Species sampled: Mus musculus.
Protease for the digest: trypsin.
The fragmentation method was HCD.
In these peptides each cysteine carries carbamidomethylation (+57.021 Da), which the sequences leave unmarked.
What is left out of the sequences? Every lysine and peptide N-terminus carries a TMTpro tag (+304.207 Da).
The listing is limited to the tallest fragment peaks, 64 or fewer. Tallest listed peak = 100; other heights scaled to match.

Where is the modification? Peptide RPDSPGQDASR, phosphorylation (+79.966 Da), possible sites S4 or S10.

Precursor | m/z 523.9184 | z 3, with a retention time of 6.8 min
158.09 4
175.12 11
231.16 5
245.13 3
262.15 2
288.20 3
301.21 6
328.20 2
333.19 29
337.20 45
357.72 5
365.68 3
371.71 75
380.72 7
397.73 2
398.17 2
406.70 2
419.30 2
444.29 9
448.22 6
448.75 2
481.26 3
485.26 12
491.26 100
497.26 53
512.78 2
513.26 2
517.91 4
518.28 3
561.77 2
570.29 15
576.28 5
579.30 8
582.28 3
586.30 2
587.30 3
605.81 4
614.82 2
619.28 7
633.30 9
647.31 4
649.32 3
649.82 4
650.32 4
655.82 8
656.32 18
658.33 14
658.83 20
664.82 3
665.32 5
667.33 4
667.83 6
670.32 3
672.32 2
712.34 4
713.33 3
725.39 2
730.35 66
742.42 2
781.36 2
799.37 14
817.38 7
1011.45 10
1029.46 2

The signal assigned to y3 at 333.19, y6 at 633.30 and y7 at 730.35 is compatible with S4 and not with S10. The answer is S4, corresponding to RPDS[Phospho]PGQDASR.

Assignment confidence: 0.99
Assigned peaks: y1 (175.12), y2 (262.15), y3 (333.19), y4 (448.22), y5 (576.28), y6 (633.30), y7 (730.35), y7(2+) (365.68), b1(2+) (231.16), b3(2+) (337.20), b7(2+) (561.77), b8(2+) (619.28), y1-NH3 (158.09), y2-NH3 (245.13), y7-H2O (712.34), y7-NH3 (713.33), y8-H3PO4 (799.37), y10-H3PO4 (1011.45), b3-H2O(2+) (328.20), b4-H3PO4 (742.42), b4-H3PO4(2+) (371.71), b6-H3PO4(2+) (448.75), b7-H3PO4(2+) (512.78), b8-H3PO4(2+) (570.29), b9-H3PO4(2+) (605.81), b10-H3PO4(2+) (649.32), p-H3PO4(3+) (491.26), p-H2O(3+) (517.91), internal-PGQD (398.17)